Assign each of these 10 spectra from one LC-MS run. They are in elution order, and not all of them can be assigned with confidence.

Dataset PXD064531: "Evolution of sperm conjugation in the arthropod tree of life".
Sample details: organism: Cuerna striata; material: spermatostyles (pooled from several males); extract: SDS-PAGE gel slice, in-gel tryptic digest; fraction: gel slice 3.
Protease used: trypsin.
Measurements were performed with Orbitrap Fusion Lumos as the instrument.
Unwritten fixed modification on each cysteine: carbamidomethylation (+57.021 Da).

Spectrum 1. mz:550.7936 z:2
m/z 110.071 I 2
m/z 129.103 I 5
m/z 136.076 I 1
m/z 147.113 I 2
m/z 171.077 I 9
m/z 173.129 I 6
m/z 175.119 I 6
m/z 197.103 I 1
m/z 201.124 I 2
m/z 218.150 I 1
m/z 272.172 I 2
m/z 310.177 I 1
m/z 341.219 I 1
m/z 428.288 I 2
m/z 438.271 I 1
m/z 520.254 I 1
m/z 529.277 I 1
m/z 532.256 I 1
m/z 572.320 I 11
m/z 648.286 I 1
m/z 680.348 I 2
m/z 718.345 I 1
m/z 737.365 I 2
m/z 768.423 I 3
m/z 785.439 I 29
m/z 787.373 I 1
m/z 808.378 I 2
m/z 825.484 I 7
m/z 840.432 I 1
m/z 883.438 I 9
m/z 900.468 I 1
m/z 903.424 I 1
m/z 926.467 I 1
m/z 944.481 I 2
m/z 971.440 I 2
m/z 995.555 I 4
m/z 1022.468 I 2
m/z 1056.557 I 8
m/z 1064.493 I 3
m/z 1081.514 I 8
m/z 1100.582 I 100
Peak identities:
175.119 y(1) +R
572.320 y(6)
785.439 y(8) +GR
900.468 y(9) +D
201.124 b(2) +TV
529.277 b(5) +DGR
926.467 b(10)
883.438 y(9)-NH3
173.129 a(2)
1100.582 p
Peptide candidates:
#1 TVDGRPVSGGR: likely, 70%

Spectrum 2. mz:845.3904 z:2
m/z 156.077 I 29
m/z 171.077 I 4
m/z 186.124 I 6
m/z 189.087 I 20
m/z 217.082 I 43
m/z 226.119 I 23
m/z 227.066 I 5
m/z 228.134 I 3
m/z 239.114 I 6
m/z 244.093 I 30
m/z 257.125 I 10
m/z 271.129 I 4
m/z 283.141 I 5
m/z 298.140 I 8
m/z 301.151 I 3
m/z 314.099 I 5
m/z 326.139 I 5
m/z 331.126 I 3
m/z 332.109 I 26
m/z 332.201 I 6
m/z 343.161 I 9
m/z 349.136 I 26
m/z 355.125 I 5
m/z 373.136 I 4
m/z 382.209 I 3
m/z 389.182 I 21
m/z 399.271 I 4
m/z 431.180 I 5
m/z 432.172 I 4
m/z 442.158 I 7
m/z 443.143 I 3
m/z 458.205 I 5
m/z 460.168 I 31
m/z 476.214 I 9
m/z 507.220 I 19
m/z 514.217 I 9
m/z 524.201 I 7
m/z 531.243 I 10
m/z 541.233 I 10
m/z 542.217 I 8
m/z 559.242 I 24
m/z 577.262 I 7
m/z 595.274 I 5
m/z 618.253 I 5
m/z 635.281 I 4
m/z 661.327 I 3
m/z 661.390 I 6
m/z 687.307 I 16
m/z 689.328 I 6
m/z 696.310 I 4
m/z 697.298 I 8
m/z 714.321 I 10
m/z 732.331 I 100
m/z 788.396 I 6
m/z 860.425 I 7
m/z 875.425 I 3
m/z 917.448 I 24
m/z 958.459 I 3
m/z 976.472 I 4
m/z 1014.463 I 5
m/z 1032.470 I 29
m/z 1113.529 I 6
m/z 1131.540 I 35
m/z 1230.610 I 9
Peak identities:
156.077 y(1) +H
257.125 y(2) +T
507.220 y(4) +YS
635.281 y(5) +Q
732.331 y(6) +P
860.425 y(7) +K
917.448 y(8) +G
1032.470 y(9) +D
1131.540 y(10) +V
1230.610 y(11) +V
217.082 b(2) +SE
332.109 b(3) +D
460.168 b(4) +Q
239.114 y(2)-H2O
618.253 y(5)-NH3
714.321 y(6)-H2O
1014.463 y(9)-H2O
1113.529 y(10)-H2O
314.099 b(3)-H2O
442.158 b(4)-H2O
443.143 b(4)-NH3
189.087 a(2)
432.172 a(4)
186.124 int GK
226.119 int PQ
228.134 int QV
244.093 int DQ
301.151 int DGK
343.161 int DQV
355.125 int EDQ-H2O
373.136 int EDQ
389.182 int PQY
476.214 int PQYS
577.262 int PQYST
Peptide candidates:
#1 SEDQVVDGKPQYSTH: confident, 99%

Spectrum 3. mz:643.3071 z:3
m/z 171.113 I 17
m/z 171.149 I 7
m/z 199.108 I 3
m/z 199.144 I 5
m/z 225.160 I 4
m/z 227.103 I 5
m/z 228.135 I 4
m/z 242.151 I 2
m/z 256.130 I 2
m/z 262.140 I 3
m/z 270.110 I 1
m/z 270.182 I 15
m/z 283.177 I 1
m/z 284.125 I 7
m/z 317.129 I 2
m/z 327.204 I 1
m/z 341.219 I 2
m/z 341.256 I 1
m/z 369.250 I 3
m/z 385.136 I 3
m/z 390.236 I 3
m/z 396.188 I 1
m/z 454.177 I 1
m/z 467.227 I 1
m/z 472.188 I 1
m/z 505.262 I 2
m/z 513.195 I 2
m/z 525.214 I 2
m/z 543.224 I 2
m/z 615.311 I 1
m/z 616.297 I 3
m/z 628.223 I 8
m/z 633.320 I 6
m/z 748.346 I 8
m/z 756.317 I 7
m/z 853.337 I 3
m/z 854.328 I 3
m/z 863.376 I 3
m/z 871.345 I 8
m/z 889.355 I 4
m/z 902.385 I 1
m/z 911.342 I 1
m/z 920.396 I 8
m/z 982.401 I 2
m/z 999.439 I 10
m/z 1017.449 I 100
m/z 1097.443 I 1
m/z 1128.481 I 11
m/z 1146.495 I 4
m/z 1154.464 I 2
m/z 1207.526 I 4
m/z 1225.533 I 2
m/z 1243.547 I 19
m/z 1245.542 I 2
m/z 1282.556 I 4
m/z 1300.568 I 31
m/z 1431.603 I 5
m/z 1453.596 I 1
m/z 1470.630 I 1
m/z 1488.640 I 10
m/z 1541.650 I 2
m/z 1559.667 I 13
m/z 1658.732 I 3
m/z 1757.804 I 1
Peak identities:
262.140 y(2) +DK
390.236 y(3) +K
1757.804 y(17)
171.113 b(2) +AV
242.151 b(3) +A
341.219 b(4) +V
Peptide candidates:
#1 AVAVAGMGPEPGDD(+14.02)QEKDK: unlikely, 10%
#2 AVAVAGMGPEPGD(+14.02)DQEKDK: unlikely, 10%
#3 AVAVAGMGPEPGDDQE(+14.02)KDK: unlikely, 5%
#4 AVAVAGMGPE(+14.02)PGDDQEKDK: unlikely, 5%

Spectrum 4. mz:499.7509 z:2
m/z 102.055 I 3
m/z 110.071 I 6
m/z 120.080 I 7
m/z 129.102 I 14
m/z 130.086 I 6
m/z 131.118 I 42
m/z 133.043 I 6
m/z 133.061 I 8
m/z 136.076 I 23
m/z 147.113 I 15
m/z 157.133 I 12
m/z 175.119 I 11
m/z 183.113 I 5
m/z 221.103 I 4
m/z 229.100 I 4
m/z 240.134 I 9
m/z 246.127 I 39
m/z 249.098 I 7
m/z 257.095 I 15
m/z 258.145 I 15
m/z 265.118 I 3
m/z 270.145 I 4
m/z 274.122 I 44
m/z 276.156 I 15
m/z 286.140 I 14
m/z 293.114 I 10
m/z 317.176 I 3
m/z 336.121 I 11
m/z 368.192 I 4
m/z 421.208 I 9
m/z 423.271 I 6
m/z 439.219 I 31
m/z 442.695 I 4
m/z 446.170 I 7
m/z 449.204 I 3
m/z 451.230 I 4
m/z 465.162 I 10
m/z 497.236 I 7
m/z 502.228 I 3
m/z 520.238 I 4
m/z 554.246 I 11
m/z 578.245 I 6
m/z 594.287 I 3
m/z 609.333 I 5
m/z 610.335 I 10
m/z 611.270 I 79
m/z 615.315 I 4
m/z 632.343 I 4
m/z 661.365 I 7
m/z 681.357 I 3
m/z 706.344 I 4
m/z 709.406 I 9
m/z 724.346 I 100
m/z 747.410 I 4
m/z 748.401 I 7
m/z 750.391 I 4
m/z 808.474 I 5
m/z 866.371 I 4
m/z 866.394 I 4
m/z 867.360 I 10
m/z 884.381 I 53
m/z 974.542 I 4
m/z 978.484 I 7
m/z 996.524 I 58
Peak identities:
133.061 y(1) +N
594.287 y(5)
258.145 b(2) +KE
632.343 b(5) +FNL
240.134 b(2)-H2O
502.228 b(4)-NH3
615.315 b(5)-NH3
102.055 immonium E
120.080 immonium F
136.076 immonium Y
Peptide candidates:
#1 KEFNLYAN: possible, 50%

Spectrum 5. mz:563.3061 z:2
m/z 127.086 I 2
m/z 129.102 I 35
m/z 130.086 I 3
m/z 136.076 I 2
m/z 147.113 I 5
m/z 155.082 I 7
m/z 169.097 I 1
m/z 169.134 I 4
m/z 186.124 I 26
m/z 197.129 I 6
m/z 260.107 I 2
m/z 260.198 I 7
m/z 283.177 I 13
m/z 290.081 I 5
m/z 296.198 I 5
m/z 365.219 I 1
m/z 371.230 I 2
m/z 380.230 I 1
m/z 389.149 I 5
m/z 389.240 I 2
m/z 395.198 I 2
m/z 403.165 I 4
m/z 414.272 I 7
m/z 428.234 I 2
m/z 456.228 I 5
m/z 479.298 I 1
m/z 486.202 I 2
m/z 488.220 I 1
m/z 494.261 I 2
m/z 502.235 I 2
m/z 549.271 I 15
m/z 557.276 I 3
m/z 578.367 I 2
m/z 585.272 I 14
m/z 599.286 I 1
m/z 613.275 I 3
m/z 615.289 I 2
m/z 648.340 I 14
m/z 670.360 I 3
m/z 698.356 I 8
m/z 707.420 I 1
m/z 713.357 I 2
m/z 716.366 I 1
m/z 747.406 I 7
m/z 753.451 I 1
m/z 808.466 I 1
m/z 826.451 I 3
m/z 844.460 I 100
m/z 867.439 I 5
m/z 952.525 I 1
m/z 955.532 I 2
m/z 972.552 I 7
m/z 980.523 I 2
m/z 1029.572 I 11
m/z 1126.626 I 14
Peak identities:
147.113 y(1) +K
260.198 y(2) +L
414.272 y(4) +PG
707.420 y(7) +GHV
808.466 y(8) +T
155.082 b(2) +PG
613.275 b(6)
129.102 y(1)-H2O
130.086 y(1)-NH3
127.086 a(2)
136.076 immonium Y
Peptide candidates:
#1 PGYTGHVPGLK: probable, 90%

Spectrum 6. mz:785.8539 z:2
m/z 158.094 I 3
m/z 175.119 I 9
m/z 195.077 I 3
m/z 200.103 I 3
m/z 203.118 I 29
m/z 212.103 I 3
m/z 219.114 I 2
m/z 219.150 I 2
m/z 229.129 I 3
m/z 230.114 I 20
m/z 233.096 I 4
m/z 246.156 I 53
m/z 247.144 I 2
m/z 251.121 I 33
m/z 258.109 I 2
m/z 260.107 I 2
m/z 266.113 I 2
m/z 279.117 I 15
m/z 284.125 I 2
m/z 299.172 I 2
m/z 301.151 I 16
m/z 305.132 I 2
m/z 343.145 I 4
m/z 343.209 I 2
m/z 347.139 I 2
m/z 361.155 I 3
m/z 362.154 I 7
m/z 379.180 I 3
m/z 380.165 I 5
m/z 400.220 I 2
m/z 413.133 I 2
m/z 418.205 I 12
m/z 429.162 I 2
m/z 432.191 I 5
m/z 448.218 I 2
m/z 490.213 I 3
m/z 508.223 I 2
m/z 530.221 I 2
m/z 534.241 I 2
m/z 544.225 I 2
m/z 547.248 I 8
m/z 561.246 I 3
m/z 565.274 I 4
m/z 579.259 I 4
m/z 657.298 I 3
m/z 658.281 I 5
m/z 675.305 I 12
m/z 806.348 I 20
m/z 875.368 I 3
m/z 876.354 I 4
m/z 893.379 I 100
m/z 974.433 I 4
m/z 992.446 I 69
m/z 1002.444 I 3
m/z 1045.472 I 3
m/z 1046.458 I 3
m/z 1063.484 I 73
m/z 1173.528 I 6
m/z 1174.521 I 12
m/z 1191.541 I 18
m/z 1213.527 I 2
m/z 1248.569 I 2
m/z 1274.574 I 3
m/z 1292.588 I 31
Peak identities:
175.119 y(1) +R
246.156 y(2) +A
418.205 y(4) +GD
547.248 y(5) +E
675.305 y(6) +Q
806.348 y(7) +M
893.379 y(8) +S
992.446 y(9) +V
1063.484 y(10) +A
1191.541 y(11) +Q
1292.588 y(12) +T
279.117 b(2) +FM
380.165 b(3) +T
508.223 b(4) +Q
579.259 b(5) +A
158.094 y(1)-NH3
229.129 y(2)-NH3
530.221 y(5)-NH3
657.298 y(6)-H2O
658.281 y(6)-NH3
875.368 y(8)-H2O
876.354 y(8)-NH3
974.433 y(9)-H2O
1045.472 y(10)-H2O
1046.458 y(10)-NH3
1173.528 y(11)-H2O
1174.521 y(11)-NH3
1274.574 y(12)-H2O
362.154 b(3)-H2O
490.213 b(4)-H2O
561.246 b(5)-H2O
251.121 a(2)
200.103 int QA
212.103 int TQ-H2O
230.114 int TQ
233.096 int MT
258.109 int QE
260.107 int MQ
299.172 int QAV
301.151 int TQA
343.145 int MTQ-H2O
347.139 int SMQ
361.155 int MTQ
400.220 int TQAV
432.191 int MTQA
Peptide candidates:
#1 FMTQAVSMQEGDAR: confident, 99%

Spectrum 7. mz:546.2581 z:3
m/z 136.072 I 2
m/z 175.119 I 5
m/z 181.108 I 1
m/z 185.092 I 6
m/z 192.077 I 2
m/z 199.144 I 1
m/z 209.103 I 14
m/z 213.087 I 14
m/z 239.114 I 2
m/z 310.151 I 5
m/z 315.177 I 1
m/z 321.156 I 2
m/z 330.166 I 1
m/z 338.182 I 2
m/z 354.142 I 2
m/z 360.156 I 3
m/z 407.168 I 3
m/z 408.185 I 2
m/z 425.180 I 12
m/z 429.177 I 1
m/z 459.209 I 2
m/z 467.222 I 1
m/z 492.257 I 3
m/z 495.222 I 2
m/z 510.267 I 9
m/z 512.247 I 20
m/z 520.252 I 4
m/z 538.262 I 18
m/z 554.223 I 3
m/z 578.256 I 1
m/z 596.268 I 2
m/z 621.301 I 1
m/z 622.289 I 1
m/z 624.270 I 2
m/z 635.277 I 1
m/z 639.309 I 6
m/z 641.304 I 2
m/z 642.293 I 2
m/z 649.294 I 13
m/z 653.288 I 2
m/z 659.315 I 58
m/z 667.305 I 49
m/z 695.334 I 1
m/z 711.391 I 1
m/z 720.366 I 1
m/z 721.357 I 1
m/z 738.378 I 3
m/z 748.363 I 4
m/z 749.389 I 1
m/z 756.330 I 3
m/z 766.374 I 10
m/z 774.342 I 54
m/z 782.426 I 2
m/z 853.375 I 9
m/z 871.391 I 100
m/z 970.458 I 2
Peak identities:
175.119 y(1) +R
338.182 y(2) +Y
512.247 y(4) +SS
659.315 y(5) +F
774.342 y(6) +D
871.391 y(7) +P
970.458 y(8) +V
209.103 b(2) +AH
310.151 b(3) +T
425.180 b(4) +D
538.262 b(5) +I
667.305 b(6) +E
766.374 b(7) +V
321.156 y(2)-NH3
408.185 y(3)-NH3
495.222 y(4)-NH3
641.304 y(5)-H2O
642.293 y(5)-NH3
756.330 y(6)-H2O
407.168 b(4)-H2O
520.252 b(5)-H2O
649.294 b(6)-H2O
748.363 b(7)-H2O
181.108 a(2)
510.267 a(5)
639.309 a(6)
738.378 a(7)
185.092 int PD-CO
213.087 int PD
239.114 int HT
330.166 int TDI
354.142 int HTD
360.156 int PDF
459.209 int TDIE
467.222 int HTDI
Peptide candidates:
#1 AHTDIEVPDFSSYR: confident, 99%

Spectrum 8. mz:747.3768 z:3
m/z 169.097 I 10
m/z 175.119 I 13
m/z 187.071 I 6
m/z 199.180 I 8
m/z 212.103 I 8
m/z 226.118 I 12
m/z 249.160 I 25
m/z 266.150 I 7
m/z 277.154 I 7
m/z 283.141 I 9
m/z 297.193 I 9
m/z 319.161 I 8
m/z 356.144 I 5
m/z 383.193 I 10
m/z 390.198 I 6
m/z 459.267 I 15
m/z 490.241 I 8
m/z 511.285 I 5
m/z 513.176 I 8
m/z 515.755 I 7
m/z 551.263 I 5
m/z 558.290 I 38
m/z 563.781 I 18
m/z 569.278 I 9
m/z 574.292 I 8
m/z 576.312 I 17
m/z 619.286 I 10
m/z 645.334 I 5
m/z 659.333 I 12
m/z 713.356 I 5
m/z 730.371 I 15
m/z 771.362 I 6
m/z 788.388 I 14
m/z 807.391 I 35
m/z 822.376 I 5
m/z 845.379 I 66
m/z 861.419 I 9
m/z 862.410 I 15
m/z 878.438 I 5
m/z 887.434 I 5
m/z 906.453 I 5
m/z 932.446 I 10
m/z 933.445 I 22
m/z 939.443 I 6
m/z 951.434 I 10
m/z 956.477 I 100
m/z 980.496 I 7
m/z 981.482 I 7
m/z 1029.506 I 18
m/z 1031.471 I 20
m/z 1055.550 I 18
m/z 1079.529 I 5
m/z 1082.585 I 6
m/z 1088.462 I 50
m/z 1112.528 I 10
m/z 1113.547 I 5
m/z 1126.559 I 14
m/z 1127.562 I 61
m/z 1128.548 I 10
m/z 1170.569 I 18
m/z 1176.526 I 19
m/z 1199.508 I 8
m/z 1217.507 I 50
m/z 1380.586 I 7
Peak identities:
319.161 y(3) +GDK
390.198 y(4) +A
558.290 y(6) +PA
659.333 y(7) +T
730.371 y(8) +A
861.419 y(9) +M
932.446 y(10) +A
1029.506 y(11) +P
1126.559 y(12) +P
563.781 y(12)++
906.453 y(19)++
713.356 y(8)-NH3
933.445 y(10) iso1
1127.562 y(12) iso1
Peptide candidates:
#1 ASLGPQLGAQGMPPAMATPAAGDK isolated at M+3: likely, 70%
#2 ASIGPQLGAQGMPPAMATPAAGDK isolated at M+3: unlikely, 20%

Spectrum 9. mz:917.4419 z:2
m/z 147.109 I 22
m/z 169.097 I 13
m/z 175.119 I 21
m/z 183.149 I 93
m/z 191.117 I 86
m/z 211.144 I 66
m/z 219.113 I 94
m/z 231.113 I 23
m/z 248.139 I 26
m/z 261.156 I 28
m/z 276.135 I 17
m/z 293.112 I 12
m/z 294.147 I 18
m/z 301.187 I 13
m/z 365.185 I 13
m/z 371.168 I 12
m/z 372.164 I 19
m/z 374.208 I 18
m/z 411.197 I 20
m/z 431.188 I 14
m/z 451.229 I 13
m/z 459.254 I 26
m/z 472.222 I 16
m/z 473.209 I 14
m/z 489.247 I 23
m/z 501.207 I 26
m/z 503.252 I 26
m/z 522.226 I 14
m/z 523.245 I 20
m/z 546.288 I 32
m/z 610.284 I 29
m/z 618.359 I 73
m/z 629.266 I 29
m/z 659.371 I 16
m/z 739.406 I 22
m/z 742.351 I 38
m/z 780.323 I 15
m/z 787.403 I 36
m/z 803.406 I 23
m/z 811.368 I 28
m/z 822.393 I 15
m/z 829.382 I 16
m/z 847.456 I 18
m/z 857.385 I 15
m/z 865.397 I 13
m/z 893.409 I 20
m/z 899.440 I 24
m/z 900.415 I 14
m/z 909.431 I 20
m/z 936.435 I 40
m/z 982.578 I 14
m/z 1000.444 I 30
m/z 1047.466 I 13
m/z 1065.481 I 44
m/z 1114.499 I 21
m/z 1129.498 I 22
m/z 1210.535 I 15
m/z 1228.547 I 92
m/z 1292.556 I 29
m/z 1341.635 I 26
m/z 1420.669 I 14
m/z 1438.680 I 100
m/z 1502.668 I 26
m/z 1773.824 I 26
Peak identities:
294.147 y(2) +M(+15.99)K
365.185 y(3) +A
523.245 y(5) +GT
610.284 y(6) +S
1000.444 y(9) +NM(+31.99)L
1129.498 y(10) +E
1292.556 y(11) +Y
1502.668 y(13) +PL
219.113 b(2) +AF
276.135 y(2)-H2O
301.187 y(3)-CH4SO
459.254 y(5)-CH4SO
546.288 y(6)-CH4SO
659.371 y(7)-CH4SO
1065.481 y(10)-CH4SO
1228.547 y(11)-CH4SO
1341.635 y(12)-CH4SO
1438.680 y(13)-CH4SO
191.117 a(2)
374.208 int PLY
503.252 int PLYE
780.323 int PLYENM(+31.99)
Peptide candidates:
#1 AFIPLYENM(+31.99)LSGTAM(+15.99)K: probable, 90%

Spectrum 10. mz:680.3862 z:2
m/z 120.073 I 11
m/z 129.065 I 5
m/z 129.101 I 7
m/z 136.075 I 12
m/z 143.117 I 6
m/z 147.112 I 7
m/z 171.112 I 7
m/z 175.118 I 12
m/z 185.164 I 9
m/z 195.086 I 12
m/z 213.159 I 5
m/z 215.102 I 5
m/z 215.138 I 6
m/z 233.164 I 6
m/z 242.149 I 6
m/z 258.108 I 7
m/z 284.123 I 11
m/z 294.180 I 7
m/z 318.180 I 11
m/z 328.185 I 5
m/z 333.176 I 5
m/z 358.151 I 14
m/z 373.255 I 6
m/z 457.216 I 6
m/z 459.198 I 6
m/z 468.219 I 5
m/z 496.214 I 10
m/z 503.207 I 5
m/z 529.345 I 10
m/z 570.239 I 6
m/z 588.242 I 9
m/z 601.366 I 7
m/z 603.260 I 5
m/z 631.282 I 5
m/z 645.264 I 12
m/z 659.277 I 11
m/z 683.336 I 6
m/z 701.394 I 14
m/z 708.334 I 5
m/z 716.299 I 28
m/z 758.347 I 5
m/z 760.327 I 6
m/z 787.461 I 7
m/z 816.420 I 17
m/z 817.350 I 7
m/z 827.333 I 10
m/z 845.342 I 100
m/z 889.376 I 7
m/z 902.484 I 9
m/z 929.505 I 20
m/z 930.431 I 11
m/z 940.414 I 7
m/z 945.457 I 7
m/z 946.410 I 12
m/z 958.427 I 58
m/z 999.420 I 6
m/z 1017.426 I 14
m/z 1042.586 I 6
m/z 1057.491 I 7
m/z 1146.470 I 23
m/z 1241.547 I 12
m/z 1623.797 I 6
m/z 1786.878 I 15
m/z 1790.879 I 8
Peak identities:
175.118 y(1) +R
529.345 y(4) +QIL
701.394 y(6) +GN(+0.98)
816.420 y(7) +D
929.505 y(8) +I
1042.586 y(9) +I
171.112 b(2) +GL
318.180 b(3) +F
143.117 a(2)
Peptide candidates:
#1 GLFIIDGN(+0.98)QILR: probable, 85%